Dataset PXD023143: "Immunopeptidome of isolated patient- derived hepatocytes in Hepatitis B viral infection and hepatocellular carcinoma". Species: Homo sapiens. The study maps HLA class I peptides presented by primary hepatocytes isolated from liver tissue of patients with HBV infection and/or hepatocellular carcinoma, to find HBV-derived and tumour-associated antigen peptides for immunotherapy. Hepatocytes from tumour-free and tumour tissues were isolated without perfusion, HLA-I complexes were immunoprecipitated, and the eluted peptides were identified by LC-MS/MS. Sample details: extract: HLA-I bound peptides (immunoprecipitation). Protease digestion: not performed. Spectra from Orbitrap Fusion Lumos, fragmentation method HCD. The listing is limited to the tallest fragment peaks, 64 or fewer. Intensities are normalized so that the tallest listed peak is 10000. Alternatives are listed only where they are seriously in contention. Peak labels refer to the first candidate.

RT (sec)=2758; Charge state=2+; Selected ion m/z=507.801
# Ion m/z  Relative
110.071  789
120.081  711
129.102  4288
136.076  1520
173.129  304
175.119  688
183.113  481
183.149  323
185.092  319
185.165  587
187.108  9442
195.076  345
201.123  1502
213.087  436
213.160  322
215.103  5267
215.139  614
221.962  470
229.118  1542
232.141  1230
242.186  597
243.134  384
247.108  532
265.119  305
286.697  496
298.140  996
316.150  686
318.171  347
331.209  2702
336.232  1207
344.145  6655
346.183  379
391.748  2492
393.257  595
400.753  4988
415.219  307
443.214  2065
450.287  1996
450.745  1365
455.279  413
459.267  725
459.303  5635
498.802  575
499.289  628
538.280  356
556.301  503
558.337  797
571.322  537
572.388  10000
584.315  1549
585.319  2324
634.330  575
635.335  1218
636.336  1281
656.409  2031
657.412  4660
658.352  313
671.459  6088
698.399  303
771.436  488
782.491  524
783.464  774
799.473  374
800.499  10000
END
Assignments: y5 at 572.388; y7 at 800.499; a2 at 187.108; b3 at 344.145; y6 at 671.459; y4 at 459.303; b2 at 215.103; y7^2 at 400.753; y3 at 331.209; y7-H2O^2 at 391.748; b4 at 443.214; y8^2 at 450.287; int. VE at 229.118; int. VE-CO at 201.123; y2 at 232.141; y6^2 at 336.232; b7 at 783.464; y1 at 175.119; a3 at 316.150; precursor-NH3^2 at 499.289; int. LK at 242.186; int. VL-CO at 185.165; y7-H2O at 782.491; b5 at 556.301; y5^2 at 286.697; int. VL at 213.160; a4 at 415.219
Ranking:
1) DVEVLKVGR - almost certain
Modifications: none
Formula: C44H79N13O14
Calculated monoisotopic mass: 1013.5869 Da
Explained intensity: 70%
Protein: Integrator complex subunit 1 (INTS1, Q8N201)
Neutral mass: 1013.587 Da
Order not fixed by the main ion series: none